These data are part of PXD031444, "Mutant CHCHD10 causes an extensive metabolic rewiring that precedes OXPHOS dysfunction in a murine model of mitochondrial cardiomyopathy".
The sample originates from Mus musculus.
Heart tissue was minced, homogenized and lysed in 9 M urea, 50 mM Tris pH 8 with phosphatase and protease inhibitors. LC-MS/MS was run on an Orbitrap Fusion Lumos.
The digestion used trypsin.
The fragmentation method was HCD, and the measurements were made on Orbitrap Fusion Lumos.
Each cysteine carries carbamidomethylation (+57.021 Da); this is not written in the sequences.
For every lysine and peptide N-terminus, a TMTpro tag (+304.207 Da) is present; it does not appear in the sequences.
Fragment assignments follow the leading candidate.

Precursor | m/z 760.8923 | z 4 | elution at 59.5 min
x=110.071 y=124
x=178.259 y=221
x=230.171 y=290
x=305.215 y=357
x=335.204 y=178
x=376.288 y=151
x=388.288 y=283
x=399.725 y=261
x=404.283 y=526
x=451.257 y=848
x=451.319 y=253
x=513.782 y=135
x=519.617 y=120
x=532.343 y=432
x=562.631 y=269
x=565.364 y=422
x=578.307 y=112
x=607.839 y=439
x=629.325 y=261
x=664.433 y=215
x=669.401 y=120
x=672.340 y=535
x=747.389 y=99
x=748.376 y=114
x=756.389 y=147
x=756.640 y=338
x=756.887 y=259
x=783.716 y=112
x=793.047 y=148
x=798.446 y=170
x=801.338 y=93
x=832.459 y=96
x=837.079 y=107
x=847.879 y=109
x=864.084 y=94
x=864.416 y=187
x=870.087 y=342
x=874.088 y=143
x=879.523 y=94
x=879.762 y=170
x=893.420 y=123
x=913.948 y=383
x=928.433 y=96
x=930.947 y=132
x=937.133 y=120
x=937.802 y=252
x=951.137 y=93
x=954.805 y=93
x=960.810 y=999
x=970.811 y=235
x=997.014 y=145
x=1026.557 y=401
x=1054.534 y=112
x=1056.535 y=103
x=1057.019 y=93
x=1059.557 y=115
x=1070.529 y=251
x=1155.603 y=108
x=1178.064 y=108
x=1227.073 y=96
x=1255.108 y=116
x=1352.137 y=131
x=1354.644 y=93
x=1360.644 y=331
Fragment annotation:
451.32 y1+ +K
565.36 y2+ +N
664.43 y3+ +V
879.52 y5+ +SQ
607.84 y8++ +IAE[Cation:Na]
519.62 y11+++ +RAD
562.63 y12+++ +E
629.33 y14+++ +AE
672.34 y15+++ +E
748.38 y17+++ +LD
1255.11 y19++ +HE
837.08 y19+++
879.76 y20+++ +Q
404.28 b1+ +V
532.34 b2+ +Q
669.40 b3+ +H
335.20 b3++
798.45 b4+ +E
399.73 b4++
1026.56 b6+ +LD
513.78 b6++
1155.60 b7+ +E
578.31 b7++
913.95 b13++
793.05 b18+++
864.08 b20+++ +VN
1178.06 y18-NH3++
376.29 a1+
756.39 precursor-H2O++++
756.64 precursor-NH3++++
110.07 imm. H
305.22 cleaved tag
756.89 precursor-NH3++++ 13C
864.42 b20+++ 13C
Candidates, best first: {"VQHELDEAEERADIAESQVNK with a sodium ion in place of a proton (+21.982 Da); the site is not settled": "fairly confident"}